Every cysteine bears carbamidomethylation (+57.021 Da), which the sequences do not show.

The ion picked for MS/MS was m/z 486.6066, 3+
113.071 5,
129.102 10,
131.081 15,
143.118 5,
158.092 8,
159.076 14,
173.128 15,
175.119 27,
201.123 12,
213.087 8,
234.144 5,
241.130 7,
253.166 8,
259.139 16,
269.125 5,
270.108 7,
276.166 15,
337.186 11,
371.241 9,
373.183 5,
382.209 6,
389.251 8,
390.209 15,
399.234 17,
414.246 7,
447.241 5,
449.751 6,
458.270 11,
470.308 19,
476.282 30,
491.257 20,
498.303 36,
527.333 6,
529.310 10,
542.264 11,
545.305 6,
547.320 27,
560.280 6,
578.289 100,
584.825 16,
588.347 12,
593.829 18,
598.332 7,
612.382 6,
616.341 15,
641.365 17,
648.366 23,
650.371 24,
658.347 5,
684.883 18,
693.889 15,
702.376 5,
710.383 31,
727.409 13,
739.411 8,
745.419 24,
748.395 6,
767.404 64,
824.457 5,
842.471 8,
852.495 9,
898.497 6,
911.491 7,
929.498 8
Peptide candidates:
- ASLTRSPPTASLTR | 99%
Modified residues: none
Molecular formula: C61H108N20O21
Theoretical neutral mass: 1456.7998 Da
Explained intensity: 49%
Measured neutral mass: 1456.798 Da
Residues whose order the peaks leave open: T4-R5
Fragment assignments: 476.282 is y4, 547.320 is y5, 175.119 is y1, 650.371 is y12++, 745.419 is y7, 648.366 is y6, 593.829 is y11++, 684.883 is y13-H2O++, 641.365 is y12-H2O++, 584.825 is y11-H2O++, 259.139 is y2-NH3, 616.341 is b6, 693.889 is y13++, 131.081 is a2, 276.166 is y2, 173.128 is SL-CO internal, 159.076 is b2, 727.409 is y7-H2O, 588.347 is a6, 201.123 is SL internal, 458.270 is y4-H2O, 529.310 is b5, 371.241 is y3-H2O, 842.471 is y8, 158.092 is y1-NH3, 389.251 is y3, 929.498 is y9, 911.491 is b9, 598.332 is b6-H2O, 824.457 is y8-H2O, 447.241 is b9-H2O++

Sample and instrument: Recorded for this sample: run type: standard. Note that fragmentation was by HCD. Source: synthetic peptides.